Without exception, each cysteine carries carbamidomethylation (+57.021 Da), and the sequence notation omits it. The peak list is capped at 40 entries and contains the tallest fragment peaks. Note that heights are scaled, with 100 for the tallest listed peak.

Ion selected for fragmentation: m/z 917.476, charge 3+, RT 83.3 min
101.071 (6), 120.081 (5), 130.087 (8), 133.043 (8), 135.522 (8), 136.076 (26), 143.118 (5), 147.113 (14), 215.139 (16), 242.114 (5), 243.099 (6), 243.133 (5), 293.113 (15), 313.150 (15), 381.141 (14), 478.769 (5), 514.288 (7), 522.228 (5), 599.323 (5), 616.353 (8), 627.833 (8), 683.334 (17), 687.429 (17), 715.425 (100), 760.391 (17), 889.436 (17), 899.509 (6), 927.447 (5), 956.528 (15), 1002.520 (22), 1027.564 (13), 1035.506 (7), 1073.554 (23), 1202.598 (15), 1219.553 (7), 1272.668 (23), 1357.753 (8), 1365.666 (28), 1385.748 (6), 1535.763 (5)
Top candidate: GLFRAAVPSGASTGIYEALELRDNDK
Probability correct: 99%
Modified residues: none
Chemical formula: C120H192N34O40
Calculated monoisotopic mass: 2749.4035 Da
Intensity explained: 88%
Residues the ladder does not order: G1-A6, P8-S9, S12-T13, L21-D25
Peak annotations:
m/z 147.113: y1
m/z 760.391: y6
m/z 889.436: y7
m/z 1002.520: y8
m/z 1073.554: y9
m/z 1202.598: y10
m/z 1365.666: y11
m/z 683.334: y11 2+
m/z 1535.763: y13
m/z 616.353: b6
m/z 715.425: b7
m/z 899.509: b9
m/z 956.528: b10
m/z 478.769: b10 2+
m/z 1027.564: b11
m/z 514.288: b11 2+
m/z 1272.668: b14
m/z 1385.748: b15
m/z 130.087: y1-NH3
m/z 599.323: b6-NH3
m/z 627.833: b14-H2O 2+
m/z 143.118: a2
m/z 687.429: a7
m/z 1357.753: a15
m/z 215.139: int(LE-CO)
m/z 242.114: int(PSG)
m/z 243.133: int(LE)
m/z 293.113: int(YE)
m/z 313.150: int(PSGA)
m/z 120.081: immonium F
m/z 136.076: immonium Y

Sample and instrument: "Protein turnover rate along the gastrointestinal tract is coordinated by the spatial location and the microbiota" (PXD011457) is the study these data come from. In terms of species, the sample is from Mus musculus. Sample conditions: fraction: SAX fraction pH 3. Proteins were digested with trypsin. Which fragmentation method? HCD.